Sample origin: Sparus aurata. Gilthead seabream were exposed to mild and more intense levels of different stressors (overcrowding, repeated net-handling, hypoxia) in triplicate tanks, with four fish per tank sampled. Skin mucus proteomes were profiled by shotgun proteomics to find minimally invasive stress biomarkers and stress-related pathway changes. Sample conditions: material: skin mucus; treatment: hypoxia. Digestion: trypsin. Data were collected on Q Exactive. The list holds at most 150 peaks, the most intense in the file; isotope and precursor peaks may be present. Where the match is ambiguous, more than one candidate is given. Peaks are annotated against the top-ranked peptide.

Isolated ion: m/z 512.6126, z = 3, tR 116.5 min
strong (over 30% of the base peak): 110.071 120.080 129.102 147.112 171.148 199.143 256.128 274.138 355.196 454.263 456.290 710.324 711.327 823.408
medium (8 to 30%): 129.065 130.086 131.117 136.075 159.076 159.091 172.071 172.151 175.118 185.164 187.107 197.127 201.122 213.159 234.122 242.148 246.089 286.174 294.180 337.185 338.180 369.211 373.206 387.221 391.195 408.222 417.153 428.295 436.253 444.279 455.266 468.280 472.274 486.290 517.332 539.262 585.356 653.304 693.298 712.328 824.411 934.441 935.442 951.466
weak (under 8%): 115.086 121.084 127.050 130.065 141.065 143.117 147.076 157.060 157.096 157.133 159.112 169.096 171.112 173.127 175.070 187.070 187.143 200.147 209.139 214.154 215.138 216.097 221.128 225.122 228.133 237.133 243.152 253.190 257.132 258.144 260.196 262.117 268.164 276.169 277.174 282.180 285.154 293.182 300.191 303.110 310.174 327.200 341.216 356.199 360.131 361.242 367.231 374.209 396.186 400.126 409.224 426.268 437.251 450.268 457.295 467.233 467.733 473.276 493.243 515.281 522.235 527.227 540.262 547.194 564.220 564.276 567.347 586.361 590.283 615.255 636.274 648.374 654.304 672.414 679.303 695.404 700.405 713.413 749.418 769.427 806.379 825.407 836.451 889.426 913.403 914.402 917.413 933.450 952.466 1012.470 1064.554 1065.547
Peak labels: 147.112 [y1 +K], 294.180 [y2 +F], 408.222 [y3 +N], 539.262 [y4 +M], 653.304 [y5 +N], 710.324 [y6 +G], 823.408 [y7 +L], 951.466 [y8 +Q], 1064.554 [y9 +L], 199.143 [b2 +VV], 286.174 [b3 +S], 373.206 [b4 +S], 472.274 [b5 +V], 585.356 [b6 +L], 713.413 [b7 +Q], 129.102 [y1-H2O], 130.086 [y1-NH3], 276.169 [y2-H2O], 391.195 [y3-NH3], 522.235 [y4-NH3], 636.274 [y5-NH3], 693.298 [y6-NH3], 806.379 [y7-NH3], 934.441 [y8-NH3], 268.164 [b3-H2O], 355.196 [b4-H2O], 454.263 [b5-H2O], 567.347 [b6-H2O], 695.404 [b7-H2O], 171.148 [a2], 444.279 [a5], 143.117 [internal LG-CO], 147.076 [internal SS-CO], 157.060 [internal SS-H2O], 159.112 [internal VS-CO], 169.096 [internal VS-H2O], 171.112 [internal LG], 172.071 [internal GN], 175.070 [internal SS], 185.164 [internal VL-CO], 187.107 [internal VS], 213.159 [internal VL], 214.154 [internal LQ-CO], 234.122 [internal NF-CO], 242.148 [internal LQ], 246.089 [internal NM], 256.128 [internal VSS-H2O], 262.117 [internal NF], 274.138 [internal VSS], 282.180 [internal SVL-H2O], 285.154 [internal LGN], 300.191 [internal SVL], 303.110 [internal GNM], 341.216 [internal VLQ], 360.131 [internal NMN], 387.221 [internal SSVL], 417.153 [internal GNMN], 120.080 [imm(F)], 121.084 [imm(F) 13C], 172.151 [a2 13C], 200.147 [b2 13C], 243.152 [internal LQ 13C], 257.132 [internal VSS-H2O 13C], 356.199 [b4-H2O 13C], 374.209 [b4 13C], 409.224 [y3 13C], 455.266 [b5-H2O 13C], 473.276 [b5 13C], 540.262 [y4 13C], 586.361 [b6 13C], 654.304 [y5 13C], 711.327 [y6 13C], 712.328 [y6 13C2], 824.411 [y7 13C], 825.407 [y7 13C2], 935.442 [y8-NH3 13C], 952.466 [y8 13C]
First choice: VVSSVLQLGNMNFK
Estimated confidence: 99%
Monoisotopic mass: 1534.8177 Da
Intensity explained: 70%
Backbone bonds with an ion: 12 of 13
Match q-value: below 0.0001
Organism: Sparus aurata
Neutral mass: 1534.816 Da
Residues whose order the peaks leave open: none